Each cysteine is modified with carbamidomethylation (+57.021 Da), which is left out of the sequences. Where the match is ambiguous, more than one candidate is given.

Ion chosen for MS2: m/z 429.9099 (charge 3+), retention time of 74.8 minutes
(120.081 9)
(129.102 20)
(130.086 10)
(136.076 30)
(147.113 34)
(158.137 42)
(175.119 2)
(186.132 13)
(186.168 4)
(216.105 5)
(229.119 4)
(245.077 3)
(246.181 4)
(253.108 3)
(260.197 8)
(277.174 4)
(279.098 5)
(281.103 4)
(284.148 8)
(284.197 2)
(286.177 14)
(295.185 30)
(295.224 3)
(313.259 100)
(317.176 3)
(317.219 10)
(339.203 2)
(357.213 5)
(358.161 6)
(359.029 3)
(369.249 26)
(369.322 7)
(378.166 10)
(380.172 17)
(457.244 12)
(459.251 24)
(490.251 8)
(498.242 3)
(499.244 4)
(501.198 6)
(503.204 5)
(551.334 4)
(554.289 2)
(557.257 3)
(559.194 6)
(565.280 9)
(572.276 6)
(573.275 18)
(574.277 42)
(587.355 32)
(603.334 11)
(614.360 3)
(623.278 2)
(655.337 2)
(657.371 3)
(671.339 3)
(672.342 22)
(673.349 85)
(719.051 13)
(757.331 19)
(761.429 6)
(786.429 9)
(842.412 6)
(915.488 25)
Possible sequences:
  NLSGISEVLEVK | 0.60
  anything else | 0.40
Precursor neutral mass: 1286.708 Da
Fragment annotation: y1-H2O+ = 129.102, y1-NH3+ = 130.086, y1+ = 147.113, y2+ = 246.181, y3-H2O+ = 357.213, b6-H2O+ = 554.289, y7-NH3+ = 786.429

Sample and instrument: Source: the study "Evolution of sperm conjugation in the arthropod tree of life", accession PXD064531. Sample conditions: organism: Cuerna striata; material: spermatostyles (pooled from several males); extract: SDS-PAGE gel slice, in-gel tryptic digest; fraction: gel slice 2. Protein cleavage by trypsin. Instrument = Orbitrap Fusion Lumos.